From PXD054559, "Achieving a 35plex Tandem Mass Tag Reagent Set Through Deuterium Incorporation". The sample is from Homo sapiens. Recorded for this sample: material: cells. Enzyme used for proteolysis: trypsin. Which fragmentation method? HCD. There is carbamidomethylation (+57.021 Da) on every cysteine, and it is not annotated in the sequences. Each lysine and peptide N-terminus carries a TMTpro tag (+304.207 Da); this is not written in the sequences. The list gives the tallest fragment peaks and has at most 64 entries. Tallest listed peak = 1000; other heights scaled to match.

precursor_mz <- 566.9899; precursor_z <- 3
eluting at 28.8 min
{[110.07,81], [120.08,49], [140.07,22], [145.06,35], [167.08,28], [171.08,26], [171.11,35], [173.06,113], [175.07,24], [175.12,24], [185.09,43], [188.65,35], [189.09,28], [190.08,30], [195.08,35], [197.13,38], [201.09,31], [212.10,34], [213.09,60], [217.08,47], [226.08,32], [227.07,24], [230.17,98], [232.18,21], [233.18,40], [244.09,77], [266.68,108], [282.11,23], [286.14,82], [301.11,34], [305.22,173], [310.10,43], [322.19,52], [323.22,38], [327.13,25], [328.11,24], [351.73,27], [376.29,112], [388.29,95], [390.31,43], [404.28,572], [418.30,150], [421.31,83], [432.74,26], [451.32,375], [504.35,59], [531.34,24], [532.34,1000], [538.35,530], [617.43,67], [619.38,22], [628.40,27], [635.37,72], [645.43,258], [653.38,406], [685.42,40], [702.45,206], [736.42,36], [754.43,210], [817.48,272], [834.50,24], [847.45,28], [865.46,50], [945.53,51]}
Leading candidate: VQLGDQTDSK
ID confidence: 0.99
Calculated mass: 1697.9445 Da; Error: +2.0 ppm; Intensity explained: 76%; Bonds covered: 9 of 9; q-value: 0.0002; Taxon: Homo sapiens; Observed mass: 1697.948 Da; Order not fixed by the main ion series: none
Labelled peaks: b2 at 532.34 | b1 at 404.28 | y2 at 538.35 | y3 at 653.38 | y1 at 451.32 | b5 at 817.48 | b3 at 645.43 | y4 at 754.43 | b4 at 702.45 | whole tag at 305.22 | GD internal at 173.06 | a1 at 376.29 | LGD internal at 286.14 | DQ internal at 244.09 | y3-H2O at 635.37 | a3 at 617.43 | a2 at 504.35 | b6 at 945.53 | y5-NH3 at 865.46 | TD internal at 217.08 | b4-NH3 at 685.42 | y4-H2O at 736.42 | GD-CO internal at 145.06 | LG internal at 171.11 | GDQ internal at 301.11 | TD-CO internal at 189.09 | b3-NH3 at 628.40 | y5-H2O(2+) at 432.74